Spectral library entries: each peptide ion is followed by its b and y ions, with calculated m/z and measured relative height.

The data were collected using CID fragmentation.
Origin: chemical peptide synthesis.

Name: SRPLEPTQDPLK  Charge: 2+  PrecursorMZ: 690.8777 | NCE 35
(244.140,57) "b2"; (260.197,28) "y2"; (341.193,9) "b3"; (351.195,3) "y6 2+"; (357.250,411) "y3"; (391.214,9) "b7 2+"; (454.277,35) "b4"; (455.243,18) "b8 2+"; (464.243,6) "y8 2+"; (472.277,39) "y4"
(561.283,56) "b10 2+"; (569.311,38) "y10 2+"; (583.320,237) "b5"; (600.335,14) "y5"; (617.825,41) "b11 2+"; (647.362,40) "y11 2+"; (680.373,15) "b6"; (701.383,8) "y6"; (781.420,51) "b7"; (798.436,205) "y7"
(909.479,83) "b8"; (927.478,40) "y8"; (1024.506,999) "b9"; (1040.562,6) "y9"; (1121.559,12) "b10"; (1137.615,194) "y10"; (1234.643,109) "b11"; (1293.716,1) "y11"

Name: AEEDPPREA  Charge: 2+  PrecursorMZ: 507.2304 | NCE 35
(201.087,264) "b2"; (219.098,9) "y2"; (236.629,1) "y4 2+"; (285.156,128) "y5 2+"; (330.130,81) "b3"; (342.669,4) "y6 2+"; (375.199,25) "y3"; (398.185,62) "b7 2+"; (407.190,118) "y7 2+"; (445.157,599) "b4"
(462.707,82) "b8 2+"; (472.251,98) "y4"; (542.209,28) "b5"; (569.304,999) "y5"; (639.262,8) "b6"; (684.331,204) "y6"; (795.363,42) "b7"; (813.374,246) "y7"; (924.406,3) "b8"; (942.416,1) "y8"

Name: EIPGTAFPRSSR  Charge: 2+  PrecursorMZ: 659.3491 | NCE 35
(243.134,10) "b2"; (262.151,7) "y2"; (340.187,1) "b3"; (349.183,18) "y3"; (375.206,16) "y6 2+"; (397.208,1) "b4"; (410.725,14) "y7 2+"; (461.249,7) "y8 2+"; (485.261,6) "b9 2+"; (489.759,7) "y9 2+"
(498.256,2) "b5"; (505.284,13) "y4"; (538.286,999) "y10 2+"; (569.293,6) "b6"; (594.828,536) "y11 2+"; (602.337,69) "y5"; (716.361,14) "b7"; (749.405,25) "y6"; (813.414,6) "b8"; (820.442,16) "y7"
(921.490,10) "y8"; (969.515,13) "b9"; (978.512,12) "y9"; (1056.547,11) "b10"; (1075.564,58) "y10"; (1143.579,43) "b11"; (1188.648,6) "y11"

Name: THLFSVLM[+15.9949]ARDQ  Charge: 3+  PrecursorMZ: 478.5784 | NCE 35
(147.076,41) "y1"; (209.606,1) "y3 2+"; (239.114,21) "b2"; (245.124,21) "y4 2+"; (262.103,90) "y2"; (293.653,11) "b5 2+"; (318.642,481) "y5 2+"; (343.187,86) "b6 2+"; (352.198,21) "b3"; (375.184,785) "y6 2+"
(399.729,599) "b7 2+"; (418.204,192) "y3"; (424.718,66) "y7 2+"; (468.234,36) "y8 2+"; (473.247,15) "b8 2+"; (489.242,763) "y4"; (499.266,59) "b4"; (508.765,127) "b9 2+"; (541.769,17) "y9 2+"; (586.816,288) "b10 2+"
(598.311,32) "y10 2+"; (636.277,999) "y5"; (644.329,128) "b11 2+"; (685.367,839) "b6"; (749.361,119) "y6"; (798.451,283) "b7"; (848.429,1) "y7"; (935.461,3) "y8"; (945.486,9) "b8"